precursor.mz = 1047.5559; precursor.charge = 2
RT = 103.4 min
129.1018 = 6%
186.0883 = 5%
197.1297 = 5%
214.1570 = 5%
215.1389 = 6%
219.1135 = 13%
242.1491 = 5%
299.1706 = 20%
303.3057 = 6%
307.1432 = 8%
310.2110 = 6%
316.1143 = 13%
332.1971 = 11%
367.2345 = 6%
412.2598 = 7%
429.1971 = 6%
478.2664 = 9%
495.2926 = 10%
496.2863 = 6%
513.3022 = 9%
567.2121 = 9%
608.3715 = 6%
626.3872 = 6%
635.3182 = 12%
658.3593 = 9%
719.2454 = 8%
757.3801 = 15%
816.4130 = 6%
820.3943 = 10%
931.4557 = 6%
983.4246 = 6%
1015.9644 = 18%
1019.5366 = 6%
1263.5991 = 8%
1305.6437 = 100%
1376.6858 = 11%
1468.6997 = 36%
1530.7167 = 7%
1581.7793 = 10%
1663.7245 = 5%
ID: LTLGQLYPSSTINASQIC[Carbamidomethyl]K, fairly high
Molecular formula: C91H152N24O30S
Error: +6.9 ppm
Bond coverage: 7 of 18
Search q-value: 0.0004
Measured neutral mass: 2093.097 Da
Order not fixed by the main ion series: L1-T2, L3-Q5, P8-I12, N13-A14, S15-I17, C18-K19
Annotated peaks: 129.1018 [y1-H2O], 186.0883 [internal GQ], 197.1297 [b2-H2O], 215.1389 [b2], 242.1491 [internal QL], 299.1706 [internal LGQ], 307.1432 [y2], 310.2110 [b3-H2O], 367.2345 [b4-H2O], 495.2926 [b5-H2O], 513.3022 [b5], 608.3715 [b6-H2O], 626.3872 [b6], 635.3182 [y5], 820.3943 [y7], 1305.6437 [y12], 1468.6997 [y13], 1581.7793 [y14]

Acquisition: Digest: trypsin. Frag. method: HCD.